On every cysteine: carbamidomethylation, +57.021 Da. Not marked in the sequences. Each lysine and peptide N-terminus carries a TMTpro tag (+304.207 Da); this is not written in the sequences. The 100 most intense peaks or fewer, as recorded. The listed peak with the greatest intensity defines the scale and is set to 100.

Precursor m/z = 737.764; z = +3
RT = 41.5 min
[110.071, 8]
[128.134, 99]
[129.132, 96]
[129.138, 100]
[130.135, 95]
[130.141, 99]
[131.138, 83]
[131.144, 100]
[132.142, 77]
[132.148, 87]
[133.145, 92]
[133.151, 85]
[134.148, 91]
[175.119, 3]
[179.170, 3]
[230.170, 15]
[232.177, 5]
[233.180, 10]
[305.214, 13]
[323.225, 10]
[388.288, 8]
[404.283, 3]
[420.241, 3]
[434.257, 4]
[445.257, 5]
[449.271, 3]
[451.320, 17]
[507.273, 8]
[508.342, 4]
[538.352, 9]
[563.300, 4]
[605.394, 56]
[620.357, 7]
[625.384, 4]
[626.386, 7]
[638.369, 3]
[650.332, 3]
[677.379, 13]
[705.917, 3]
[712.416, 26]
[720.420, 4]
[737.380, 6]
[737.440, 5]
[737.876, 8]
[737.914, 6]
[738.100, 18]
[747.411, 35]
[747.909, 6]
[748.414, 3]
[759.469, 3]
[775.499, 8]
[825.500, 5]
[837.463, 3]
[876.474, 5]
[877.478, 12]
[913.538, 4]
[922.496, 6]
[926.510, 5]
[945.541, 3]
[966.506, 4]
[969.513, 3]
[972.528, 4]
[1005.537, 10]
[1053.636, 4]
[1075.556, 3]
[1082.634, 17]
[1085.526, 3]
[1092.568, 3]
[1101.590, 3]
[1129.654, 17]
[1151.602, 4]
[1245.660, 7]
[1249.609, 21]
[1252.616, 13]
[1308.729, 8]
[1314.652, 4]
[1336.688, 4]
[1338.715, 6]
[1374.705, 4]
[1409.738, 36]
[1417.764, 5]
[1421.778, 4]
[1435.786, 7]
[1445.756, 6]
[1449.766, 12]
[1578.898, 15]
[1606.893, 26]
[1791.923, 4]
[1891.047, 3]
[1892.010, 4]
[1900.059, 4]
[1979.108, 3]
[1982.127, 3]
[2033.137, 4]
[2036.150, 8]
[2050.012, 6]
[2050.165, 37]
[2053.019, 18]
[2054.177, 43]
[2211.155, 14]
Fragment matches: 451.320 y_1, 508.342 y_2, 605.394 y_3, 775.499 y_5, 1129.654 y_8, 434.257 b_1, 563.300 b_2, 650.332 b_3, 1082.634 b_4, 1308.729 b_6, 747.411 b_8^2, 1606.893 b_9, 1578.898 a_9, 305.214 cleaved tag, 128.134 reporter ion, 129.132 reporter ion, 129.138 reporter ion, 130.135 reporter ion, 130.141 reporter ion, 131.138 reporter ion, 131.144 reporter ion, 132.142 reporter ion, 132.148 reporter ion, 133.145 reporter ion, 133.151 reporter ion, 134.148 reporter ion, 747.909 b_8^2 isotope
Shortlist:
- EESKPEQGLPGK: near certain
Modifications: only the fixed ones
Elemental formula: C79[13C]21H166N18[15N]6O30
Calculated monoisotopic mass: 2210.2728 Da
Matched intensity: 70%
Bond coverage: 10 of 11
Measured neutral mass: 2210.270 Da
Order not shown by the fragments: P5-E6
Probable second peptide in the scan: SDIGAQQSGM[+15.9949]SLSSSK [z=3] - 507.273 b_2, 538.352 y_2, 620.357 b_3, 625.384 y_3, 677.379 b_4, 712.416 y_4, 748.414 b_5, 825.500 y_5, 876.474 b_6

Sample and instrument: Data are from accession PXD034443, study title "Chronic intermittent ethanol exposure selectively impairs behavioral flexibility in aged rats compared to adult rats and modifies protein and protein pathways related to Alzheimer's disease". The sample derives from Rattus norvegicus. Sample conditions: material: hippocampus; time: aged (70 weeks old at start); tmt mix: ethanol gavage and water gavage rats; fraction: 23. The digesting enzyme was trypsin. Mass spectrometer used: Q Exactive HF.